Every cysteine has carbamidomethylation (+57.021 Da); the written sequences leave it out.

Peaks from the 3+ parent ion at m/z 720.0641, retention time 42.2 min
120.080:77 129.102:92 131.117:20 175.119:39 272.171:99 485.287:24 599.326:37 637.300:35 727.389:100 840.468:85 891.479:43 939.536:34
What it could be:
1) KFGQSPVFVASAVLQNGGVPR (probable)
PTMs: none | Precursor error: +0.5 ppm | Bond coverage: 8 of 20 | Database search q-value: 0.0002
Labelled peaks: {"y1 +R": 175.119, "y2 +P": 272.171, "y5 +GGV": 485.287, "y6 +N": 599.326, "y7 +Q": 727.389, "y8 +L": 840.468, "y9 +V": 939.536, "b8": 891.479, "imm F": 120.080}

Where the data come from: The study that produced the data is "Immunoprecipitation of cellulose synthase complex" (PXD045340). The sample originates from Arabidopsis thaliana. Sample conditions: material: seedlings; genotype: expressing LTi6b-GFP; treatment: control bait LTi6b-GFP; time: 10 days old; extract: GFP-Trap immunoprecipitation, on-bead trypsin digest. Proteolytic enzyme: trypsin. MS/MS on Q Exactive, fragmentation by HCD.